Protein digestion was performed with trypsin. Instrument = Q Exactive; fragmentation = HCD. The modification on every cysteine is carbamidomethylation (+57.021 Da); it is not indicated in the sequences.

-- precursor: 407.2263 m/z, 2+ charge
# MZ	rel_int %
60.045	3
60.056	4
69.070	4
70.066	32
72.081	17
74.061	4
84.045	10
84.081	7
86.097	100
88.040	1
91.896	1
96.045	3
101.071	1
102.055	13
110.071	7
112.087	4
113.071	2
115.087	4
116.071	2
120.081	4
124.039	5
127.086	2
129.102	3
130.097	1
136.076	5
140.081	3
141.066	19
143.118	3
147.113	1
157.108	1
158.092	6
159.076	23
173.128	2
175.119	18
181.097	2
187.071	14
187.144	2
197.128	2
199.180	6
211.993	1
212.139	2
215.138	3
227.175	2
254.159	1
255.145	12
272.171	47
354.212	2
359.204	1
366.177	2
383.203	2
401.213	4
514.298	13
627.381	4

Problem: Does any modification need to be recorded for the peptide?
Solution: No, nothing to report.

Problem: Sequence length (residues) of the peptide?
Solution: Peptide length = 7 residues.

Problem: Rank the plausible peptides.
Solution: GEILEPR
Probability correct: 0.99

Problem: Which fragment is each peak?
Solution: y1 at 175.12 | y2 at 272.17 | y3 at 401.21 | y4 at 514.30 | y5 at 627.38 | b2 at 187.07 | y1-H2O at 157.11 | y1-NH3 at 158.09 | y2-H2O at 254.16 | y2-NH3 at 255.15 | y3-H2O at 383.20 | a2 at 159.08 | int(IL-CO) at 199.18 | int(IL) at 227.18 | immonium P at 70.07 | immonium E-H2O at 84.05 | immonium L/I at 86.10 | immonium E at 102.06 | immonium R-NH3 at 112.09